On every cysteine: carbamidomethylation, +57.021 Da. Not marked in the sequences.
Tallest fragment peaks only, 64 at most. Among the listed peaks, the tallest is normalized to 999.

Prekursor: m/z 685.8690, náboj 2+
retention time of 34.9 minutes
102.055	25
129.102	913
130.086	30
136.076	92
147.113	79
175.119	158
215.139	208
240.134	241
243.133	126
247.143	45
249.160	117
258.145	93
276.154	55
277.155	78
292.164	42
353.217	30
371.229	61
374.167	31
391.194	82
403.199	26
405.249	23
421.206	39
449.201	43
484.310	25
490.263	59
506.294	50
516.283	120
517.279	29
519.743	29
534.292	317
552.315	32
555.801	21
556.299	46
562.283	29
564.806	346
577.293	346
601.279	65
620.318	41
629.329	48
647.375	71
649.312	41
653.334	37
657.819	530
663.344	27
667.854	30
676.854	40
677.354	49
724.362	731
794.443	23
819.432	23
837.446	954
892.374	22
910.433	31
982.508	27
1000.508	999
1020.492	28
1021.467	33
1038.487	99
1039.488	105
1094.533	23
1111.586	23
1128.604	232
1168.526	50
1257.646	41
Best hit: LEKYLFSVSER [0.99]
Modifications: none | Order taken from the database: S9-E10
Peak annotations: 175.119 is y1; 391.194 is y3; 490.263 is y4; 577.293 is y5; 724.362 is y6; 837.446 is y7; 1000.508 is y8; 1128.604 is y9; 564.806 is y9(2+); 1257.646 is y10; 629.329 is y10(2+); 243.133 is b2; 371.229 is b3; 534.292 is b4; 647.375 is b5; 794.443 is b6; 374.167 is y3-17; 819.432 is y7-18; 982.508 is y8-18; 1111.586 is y9-17; 555.801 is y9-18(2+); 620.318 is y10-18(2+); 353.217 is b3-18; 516.283 is b4-18; 215.139 is a2; 506.294 is a4; 677.354 is precursor-17(2+); 240.134 is internal EK-18; 249.160 is internal YL-28; 258.145 is internal EK; 277.155 is internal YL; 292.164 is internal KY; 403.199 is internal EKY-18; 405.249 is internal KYL; 421.206 is internal EKY; 552.315 is internal KYLF; 102.055 is immonium E; 136.076 is immonium Y

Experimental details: The sample: run type: standard. Fragmentation used: HCD. Source: synthetic peptides.